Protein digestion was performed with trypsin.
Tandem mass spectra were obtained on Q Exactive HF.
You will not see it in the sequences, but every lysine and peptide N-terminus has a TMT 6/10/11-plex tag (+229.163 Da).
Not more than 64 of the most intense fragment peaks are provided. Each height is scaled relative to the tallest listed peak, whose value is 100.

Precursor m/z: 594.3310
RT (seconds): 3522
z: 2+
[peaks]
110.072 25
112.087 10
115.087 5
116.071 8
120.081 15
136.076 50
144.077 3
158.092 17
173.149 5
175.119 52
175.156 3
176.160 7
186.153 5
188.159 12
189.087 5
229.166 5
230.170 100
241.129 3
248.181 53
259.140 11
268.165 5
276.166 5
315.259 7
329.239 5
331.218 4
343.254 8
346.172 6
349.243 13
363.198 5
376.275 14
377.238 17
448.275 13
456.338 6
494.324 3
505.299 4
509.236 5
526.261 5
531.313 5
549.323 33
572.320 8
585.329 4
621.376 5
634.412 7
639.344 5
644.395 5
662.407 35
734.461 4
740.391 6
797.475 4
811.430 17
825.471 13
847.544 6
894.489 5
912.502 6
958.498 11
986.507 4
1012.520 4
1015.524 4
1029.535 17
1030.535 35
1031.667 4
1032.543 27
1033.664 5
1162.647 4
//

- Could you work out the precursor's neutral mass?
  Multiplying (m/z − 1.00728) by 2 gives a neutral mass of 1186.647 Da.

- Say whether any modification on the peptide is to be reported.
  Modifications to report: none.

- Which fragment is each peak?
  175.119 -> y1 +R; 276.166 -> y2 +T; 363.198 -> y3 +S; 526.261 -> y4 +Y; 639.344 -> y5 +L; 740.391 -> y6 +T; 811.430 -> y7 +A; 377.238 -> b1 +F; 448.275 -> b2 +A; 549.323 -> b3 +T; 662.407 -> b4 +L; 825.471 -> b5 +Y; 912.502 -> b6 +S; 158.092 -> y1-NH3; 259.140 -> y2-NH3; 346.172 -> y3-NH3; 509.236 -> y4-NH3; 531.313 -> b3-H2O; 644.395 -> b4-H2O; 894.489 -> b6-H2O; 349.243 -> a1; 634.412 -> a4; 797.475 -> a5; 585.329 -> prec-H2O^2; 189.087 -> ST internal; 112.087 -> immonium R-NH3; 120.081 -> immonium F; 136.076 -> immonium Y; 230.170 -> cleaved tag

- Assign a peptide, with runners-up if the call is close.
    FATLYSTR [99%]

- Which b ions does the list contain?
  b1, b2, b3, b4, b5 and b6.